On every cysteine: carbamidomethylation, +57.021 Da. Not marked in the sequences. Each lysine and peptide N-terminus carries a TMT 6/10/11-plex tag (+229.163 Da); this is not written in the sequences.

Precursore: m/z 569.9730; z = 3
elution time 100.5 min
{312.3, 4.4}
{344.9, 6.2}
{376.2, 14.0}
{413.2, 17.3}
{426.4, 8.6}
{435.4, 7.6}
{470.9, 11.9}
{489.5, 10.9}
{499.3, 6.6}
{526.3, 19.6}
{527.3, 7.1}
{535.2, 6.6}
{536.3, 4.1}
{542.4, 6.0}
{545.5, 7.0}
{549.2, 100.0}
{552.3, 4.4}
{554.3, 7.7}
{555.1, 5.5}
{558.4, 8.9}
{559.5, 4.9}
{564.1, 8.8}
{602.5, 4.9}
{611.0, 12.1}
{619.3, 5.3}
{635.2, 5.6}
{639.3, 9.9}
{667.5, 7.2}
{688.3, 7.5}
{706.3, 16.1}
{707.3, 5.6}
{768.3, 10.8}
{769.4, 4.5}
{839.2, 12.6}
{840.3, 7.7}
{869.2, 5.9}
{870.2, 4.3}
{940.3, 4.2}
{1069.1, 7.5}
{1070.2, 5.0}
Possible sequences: {"AGFNSYAELLTHR": 0.99}
Modifications: only the fixed ones; Elemental formula: C74[13C]4H119N20[15N]O22; Theoretical neutral mass: 1706.8943 Da; Explained intensity: 47%; Backbone bonds with an ion: 8 of 12; Protein match: Zinc finger protein 292 (ZNF292, O60281); Location: 759-771; Species: Homo sapiens
Identified fragments: 312.3 -> y2 +HR | 413.2 -> y3 +T | 526.3 -> y4 +L | 639.3 -> y5 +L | 768.3 -> y6 +E | 839.2 -> y7 +A | 545.5 -> y9++ +SY | 619.3 -> b4 | 706.3 -> b5 +S | 869.2 -> b6 +Y | 435.4 -> b6++ | 940.3 -> b7 +A | 470.9 -> b7++ | 535.2 -> b8++ +E | 688.3 -> b5-H2O | 426.4 -> b6-H2O++ | 564.1 -> precursor-H2O+++ | 527.3 -> y4 M+1 | 707.3 -> b5 M+1 | 769.4 -> y6 M+1 | 840.3 -> y7 M+1 | 870.2 -> b6 M+1

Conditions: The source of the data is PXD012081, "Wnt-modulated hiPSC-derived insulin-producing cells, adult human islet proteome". Sample: Homo sapiens. Cells and islets lysed, FASP digestion, TMT 11-plex labelling, offline basic pH reversed-phase fractionation into 12 fractions; nanoLC (Accucore C18, 2.5 h gradient) on Orbitrap Fusion with multi-notch SPS-MS3 quantification. Experimental condition: run type: fraction series; material: hiPSC-derived pancreatic endocrine cells and adult pancreatic islets (mixed in TMT pool); extract: basic pH reversed-phase peptide fraction. Protein digestion was performed with trypsin. For these measurements the instrument was Orbitrap Fusion and fragmentation was done by CID. The fragment scans are low resolution (about ±0.5 m/z).